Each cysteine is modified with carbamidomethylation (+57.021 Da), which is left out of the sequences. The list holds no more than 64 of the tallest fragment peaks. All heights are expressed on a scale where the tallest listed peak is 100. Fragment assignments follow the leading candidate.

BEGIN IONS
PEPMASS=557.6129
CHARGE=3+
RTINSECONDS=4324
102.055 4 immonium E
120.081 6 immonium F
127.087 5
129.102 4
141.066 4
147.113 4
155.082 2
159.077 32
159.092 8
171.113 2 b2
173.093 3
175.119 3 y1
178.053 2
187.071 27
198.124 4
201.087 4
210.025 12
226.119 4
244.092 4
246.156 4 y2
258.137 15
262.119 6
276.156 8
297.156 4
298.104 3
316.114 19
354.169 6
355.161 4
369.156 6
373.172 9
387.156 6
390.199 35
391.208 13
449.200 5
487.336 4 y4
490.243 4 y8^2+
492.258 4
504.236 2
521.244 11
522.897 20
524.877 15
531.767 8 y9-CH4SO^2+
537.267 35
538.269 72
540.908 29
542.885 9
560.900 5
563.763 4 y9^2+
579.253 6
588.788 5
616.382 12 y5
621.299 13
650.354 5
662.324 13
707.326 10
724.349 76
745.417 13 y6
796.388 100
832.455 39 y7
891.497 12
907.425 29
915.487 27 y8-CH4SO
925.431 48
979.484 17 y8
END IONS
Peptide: LGIFNM[Oxidation]M[Oxidation]SEELKAR
Assignment confidence: 0.90
Runners-up: none
Modified residues: oxidation on M6 and oxidation on M7 | Chemical formula: C71H119N19O23S2 | Precursor mass error: +0.1 ppm | Share of listed intensity explained: 16% | Backbone bonds with an ion: 9 of 13 | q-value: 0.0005 | Precursor neutral mass: 1669.817 Da | Stretches of unproven order: L1-G2, I3-N5, L11-K12

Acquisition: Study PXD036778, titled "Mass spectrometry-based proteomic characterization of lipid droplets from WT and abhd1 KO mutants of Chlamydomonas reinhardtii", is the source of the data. Origin (species): Chlamydomonas reinhardtii. Sample details: material: isolated lipid droplets; treatment: nitrogen starvation; genotype: abhd1-2 knockout. Protein cleavage by trypsin. The instrument used was Q Exactive HF.